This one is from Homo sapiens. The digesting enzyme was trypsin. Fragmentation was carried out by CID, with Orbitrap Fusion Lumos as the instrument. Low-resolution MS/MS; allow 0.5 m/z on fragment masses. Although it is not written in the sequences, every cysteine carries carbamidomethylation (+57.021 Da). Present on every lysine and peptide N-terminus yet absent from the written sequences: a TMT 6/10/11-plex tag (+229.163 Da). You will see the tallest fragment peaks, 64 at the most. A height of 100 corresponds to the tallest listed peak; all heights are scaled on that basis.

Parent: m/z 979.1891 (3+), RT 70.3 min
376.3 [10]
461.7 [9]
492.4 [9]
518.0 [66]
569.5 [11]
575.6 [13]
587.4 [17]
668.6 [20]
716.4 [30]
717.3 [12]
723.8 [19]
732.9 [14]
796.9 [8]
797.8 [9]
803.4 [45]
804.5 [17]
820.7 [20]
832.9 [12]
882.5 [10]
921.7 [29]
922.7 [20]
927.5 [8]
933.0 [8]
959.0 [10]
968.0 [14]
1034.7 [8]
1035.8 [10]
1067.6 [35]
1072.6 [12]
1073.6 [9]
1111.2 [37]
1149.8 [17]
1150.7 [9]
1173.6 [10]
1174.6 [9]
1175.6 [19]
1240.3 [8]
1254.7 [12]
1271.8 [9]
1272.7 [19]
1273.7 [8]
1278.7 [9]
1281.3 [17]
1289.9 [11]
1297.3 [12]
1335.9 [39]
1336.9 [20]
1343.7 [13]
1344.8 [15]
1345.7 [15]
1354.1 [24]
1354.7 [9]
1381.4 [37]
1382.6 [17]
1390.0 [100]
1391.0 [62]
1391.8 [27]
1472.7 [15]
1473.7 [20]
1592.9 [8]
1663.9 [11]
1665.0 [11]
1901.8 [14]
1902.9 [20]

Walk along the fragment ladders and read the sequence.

Precursor m/z 979.1891, charge 3+, neutral mass 2934.545 Da.

y-ion series, C-terminus onward, starting at 19.018 (water plus a proton):
y1 376.3: +357.3 = K(+229.16)
y3 820.7: +444.4 = perhaps K(+229.16) + S (order unknown)
y4 921.7: +101.0 = T
y5 1034.7: +113.0 = L/I
y6 1149.8: +115.1 = D
y7 1278.7: +128.9 = E
y8 1335.9: +57.2 = G
y10 1592.9: +257.0 = perhaps A + W, or C(+57.02) + P, or E + Q, or R + T (order unknown)
y11 1663.9: +71.0 = A
Final y -> MH+: 1271.7 = residues left unassigned

Series: b; read from: N-terminus; start: a proton (1.007):
b(n) 587.4: +586.4 = maybe K(+229.16), after taking off the terminal +229.16
b(n) 716.4: +129.0 = E
b(n) 803.4: +87.0 = S
b(n) 1072.6: +269.2 = perhaps L/I + R (order unknown)
b(n) 1173.6: +101.0 = T
b(n) 1272.7: +99.1 = V
b(n) 1343.7: +71.0 = A
b(n) 1472.7: +129.0 = E
b(n) 1901.8: +429.1 = residues left unassigned

Between the cleavages of b 1472.7 and y 1335.9, by the precursor mass: 128.0 = Q

These singly charged ions give only part of the sequence: <586.4>ES<269.2>TVAEQGEDLT<444.4>K. Leu and Ile weigh the same, so both are written L.

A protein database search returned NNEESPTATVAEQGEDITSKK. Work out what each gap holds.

586.4: [TMT6plex]-NNE, 586.291 by calculation
269.2: PTA, 269.138 by calculation
444.4: SK[TMT6plex], 444.290 by calculation
The peptide's calculated mass is 2934.539 Da.

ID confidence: 99%
Fragment matches: 376.3 [y1], 820.7 [y3], 921.7 [y4], 1034.7 [y5], 518.0 [y5^2], 1149.8 [y6], 575.6 [y6^2], 1278.7 [y7], 1335.9 [y8], 668.6 [y8^2], 1592.9 [y10], 796.9 [y10^2], 1663.9 [y11], 832.9 [y11^2], 933.0 [y13^2], 968.0 [y14^2], 587.4 [b3], 716.4 [b4], 803.4 [b5], 1072.6 [b8], 1173.6 [b9], 1272.7 [b10], 1343.7 [b11], 1472.7 [b12], 1901.8 [b16], 1254.7 [b10-H2O], 1271.8 [b20-H2O^2], 882.5 [b6-H2O or y12^2], 717.3 [b4 iso1], 804.5 [b5 iso1], 922.7 [y4 iso1], 1073.6 [b8 iso1], 1150.7 [y6 iso1], 1174.6 [b9 iso1], 1273.7 [b10 iso1], 1336.9 [y8 iso1], 1665.0 [y11 iso1]